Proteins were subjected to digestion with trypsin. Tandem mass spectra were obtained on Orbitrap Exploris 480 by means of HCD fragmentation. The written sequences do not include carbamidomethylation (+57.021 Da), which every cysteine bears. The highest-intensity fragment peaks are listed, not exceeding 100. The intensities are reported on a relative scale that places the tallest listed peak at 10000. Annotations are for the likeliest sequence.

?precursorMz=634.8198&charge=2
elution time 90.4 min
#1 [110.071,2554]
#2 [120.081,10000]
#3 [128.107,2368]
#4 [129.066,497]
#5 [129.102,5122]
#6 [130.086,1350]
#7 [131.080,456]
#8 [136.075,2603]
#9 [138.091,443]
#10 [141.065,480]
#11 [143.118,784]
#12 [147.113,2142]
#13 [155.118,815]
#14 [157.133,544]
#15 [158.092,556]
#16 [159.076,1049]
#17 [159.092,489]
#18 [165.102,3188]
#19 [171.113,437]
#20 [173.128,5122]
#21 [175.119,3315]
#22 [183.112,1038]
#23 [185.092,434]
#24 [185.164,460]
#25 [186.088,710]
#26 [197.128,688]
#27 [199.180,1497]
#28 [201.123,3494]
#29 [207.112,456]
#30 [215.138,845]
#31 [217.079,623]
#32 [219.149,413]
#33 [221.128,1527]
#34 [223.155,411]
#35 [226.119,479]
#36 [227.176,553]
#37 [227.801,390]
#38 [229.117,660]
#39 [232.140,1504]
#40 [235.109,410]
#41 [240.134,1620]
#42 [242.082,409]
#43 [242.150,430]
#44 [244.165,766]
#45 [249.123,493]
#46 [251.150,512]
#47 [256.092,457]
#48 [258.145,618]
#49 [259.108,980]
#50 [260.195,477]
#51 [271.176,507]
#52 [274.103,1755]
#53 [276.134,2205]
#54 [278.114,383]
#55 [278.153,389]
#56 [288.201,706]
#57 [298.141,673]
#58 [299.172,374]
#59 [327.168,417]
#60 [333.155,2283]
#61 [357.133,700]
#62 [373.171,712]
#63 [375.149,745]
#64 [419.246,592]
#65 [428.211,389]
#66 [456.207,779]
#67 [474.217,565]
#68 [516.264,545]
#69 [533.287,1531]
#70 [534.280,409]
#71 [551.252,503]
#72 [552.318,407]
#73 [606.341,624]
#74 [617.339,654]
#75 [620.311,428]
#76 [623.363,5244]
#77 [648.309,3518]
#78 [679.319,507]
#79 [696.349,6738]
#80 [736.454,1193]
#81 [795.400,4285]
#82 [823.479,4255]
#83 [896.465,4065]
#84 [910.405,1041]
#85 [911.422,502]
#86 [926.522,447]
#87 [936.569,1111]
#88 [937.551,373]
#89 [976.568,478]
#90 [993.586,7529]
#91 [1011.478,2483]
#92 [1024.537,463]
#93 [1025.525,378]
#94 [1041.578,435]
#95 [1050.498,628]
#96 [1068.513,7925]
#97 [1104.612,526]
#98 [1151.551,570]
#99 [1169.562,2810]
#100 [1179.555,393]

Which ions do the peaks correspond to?
175.119,y1
288.201,y2
419.246,y3
533.287,y4
696.349,y5
896.465,y7
1068.513,y9
1169.562,y10
201.123,b2
258.145,b3
373.171,b4
474.217,b5
158.092,y1-NH3
271.176,y2-NH3
516.264,y4-NH3
679.319,y5-NH3
1050.498,y9-H2O
1151.551,y10-H2O
183.112,b2-H2O
240.134,b3-H2O
456.207,b5-H2O
173.128,a2
256.092,internal TGD-H2O
274.103,internal TGD
375.149,internal TGDT
136.075,imm Y

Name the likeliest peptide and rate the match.
  VTGDTVYNMLR, 0.99
Apparently also in the isolation window: FQGLSLPTHLR/2 at m/z 634.86, with b2 276.134, b3 333.155, y5 623.363, y7 823.479, y9 993.586